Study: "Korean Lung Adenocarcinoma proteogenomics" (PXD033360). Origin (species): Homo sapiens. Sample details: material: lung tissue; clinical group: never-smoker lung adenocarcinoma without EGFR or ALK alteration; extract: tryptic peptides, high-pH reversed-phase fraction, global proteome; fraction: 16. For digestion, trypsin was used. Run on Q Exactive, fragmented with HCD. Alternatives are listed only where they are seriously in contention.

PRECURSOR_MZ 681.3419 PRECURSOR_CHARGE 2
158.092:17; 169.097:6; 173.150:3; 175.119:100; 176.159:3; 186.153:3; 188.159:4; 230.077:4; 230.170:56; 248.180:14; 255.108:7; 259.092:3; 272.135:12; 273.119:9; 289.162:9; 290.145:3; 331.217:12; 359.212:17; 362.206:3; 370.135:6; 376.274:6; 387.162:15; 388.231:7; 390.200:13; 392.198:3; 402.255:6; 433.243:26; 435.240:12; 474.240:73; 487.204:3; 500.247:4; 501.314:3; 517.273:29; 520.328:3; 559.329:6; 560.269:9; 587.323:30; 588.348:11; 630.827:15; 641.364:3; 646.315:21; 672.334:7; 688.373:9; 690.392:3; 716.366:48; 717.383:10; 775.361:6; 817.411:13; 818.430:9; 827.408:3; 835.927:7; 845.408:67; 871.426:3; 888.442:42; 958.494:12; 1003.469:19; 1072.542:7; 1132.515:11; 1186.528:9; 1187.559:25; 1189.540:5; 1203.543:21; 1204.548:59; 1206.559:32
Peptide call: (tmt)-EDLQ(deam)ELNDR 0.99
Molecular formula: C53[13C]4H93N14[15N]O23
Calculated monoisotopic mass: 1360.6673 Da
Explained intensity: 66%
Bond coverage: 8 of 8
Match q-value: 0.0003
Protein: Prelamin-A/C (LMNA, P02545)
Residues: 33-41
Protein's organism: Homo sapiens
Order taken from the database: none
Fragment ions: 175.119 -> y1 +R; 290.145 -> y2 +D; 517.273 -> y4 +LN; 646.315 -> y5 +E; 775.361 -> y6 +Q(deam); 888.442 -> y7 +L; 1003.469 -> y8 +D; 359.212 -> b1 +(tmt)-E; 474.240 -> b2 +D; 587.323 -> b3 +L; 716.366 -> b4 +Q(deam); 845.408 -> b5 +E; 958.494 -> b6 +L; 1072.542 -> b7 +N; 1187.559 -> b8 +D; 158.092 -> y1-NH3; 272.135 -> y2-H2O; 273.119 -> y2-NH3; 387.162 -> y3-NH3; 500.247 -> y4-NH3; 331.217 -> a1; 559.329 -> a3; 688.373 -> a4; 817.411 -> a5; 672.334 -> prec-H2O 2+; 230.077 -> ND internal; 259.092 -> Q(deam)E internal; 487.204 -> DLQ(deam)E internal; 230.170 -> intact tag